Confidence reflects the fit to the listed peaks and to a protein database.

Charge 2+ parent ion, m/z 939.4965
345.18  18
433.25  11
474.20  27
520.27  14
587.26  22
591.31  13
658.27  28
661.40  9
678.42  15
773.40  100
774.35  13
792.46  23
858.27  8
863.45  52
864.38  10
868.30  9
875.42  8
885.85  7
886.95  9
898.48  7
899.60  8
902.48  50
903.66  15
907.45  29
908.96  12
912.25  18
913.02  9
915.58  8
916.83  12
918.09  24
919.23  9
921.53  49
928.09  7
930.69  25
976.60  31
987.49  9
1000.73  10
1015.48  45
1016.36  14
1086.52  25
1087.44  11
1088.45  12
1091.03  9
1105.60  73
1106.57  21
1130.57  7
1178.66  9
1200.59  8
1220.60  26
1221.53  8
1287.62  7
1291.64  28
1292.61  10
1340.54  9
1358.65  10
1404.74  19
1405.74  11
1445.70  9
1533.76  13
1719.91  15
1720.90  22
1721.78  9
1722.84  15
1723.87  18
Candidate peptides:
  [TMT6plex]-DELADEIANSASGK[TMT6plex] (confidence 0.99)
Explained intensity: 70%
Bonds covered: 12 of 13
Protein's organism: Mus musculus
Stretches of unproven order: G13-K14
Marked peaks:
b(1) 345.18
y(2) 433.25
b(2) 474.20
y(3) 520.27
b(3) 587.26
y(4) 591.31
b(4) 658.27
y(5)-NH3 661.40
y(5) 678.42
b(5) 773.40
b(5) M+1 774.35
y(6) 792.46
y(7) 863.45
y(7) M+1 864.38
b(6) 902.48
b(6) M+1 903.66
precursor-H2O++ 930.69
y(8) 976.60
a(7) 987.49
b(7) 1015.48
b(7) M+1 1016.36
b(8) 1086.52
b(8) M+1 1087.44
y(9) 1105.60
y(9) M+1 1106.57
b(9) 1200.59
y(10) 1220.60
y(10) M+1 1221.53
b(10) 1287.62
y(11) 1291.64
y(11) M+1 1292.61
b(11)-H2O 1340.54
b(11) 1358.65
y(12) 1404.74
y(12) M+1 1405.74
b(12) 1445.70
y(13) 1533.76

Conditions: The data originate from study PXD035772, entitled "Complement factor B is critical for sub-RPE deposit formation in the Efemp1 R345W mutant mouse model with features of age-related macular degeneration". The material is from Mus musculus. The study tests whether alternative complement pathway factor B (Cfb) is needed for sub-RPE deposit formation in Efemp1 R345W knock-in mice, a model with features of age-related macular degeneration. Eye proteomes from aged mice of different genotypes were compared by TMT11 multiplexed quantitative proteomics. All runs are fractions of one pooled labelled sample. The sample was digested using trypsin. Instrument and fragmentation method: Orbitrap Fusion Lumos, CID. Fragments were measured at unit resolution, so match them within 0.5 m/z.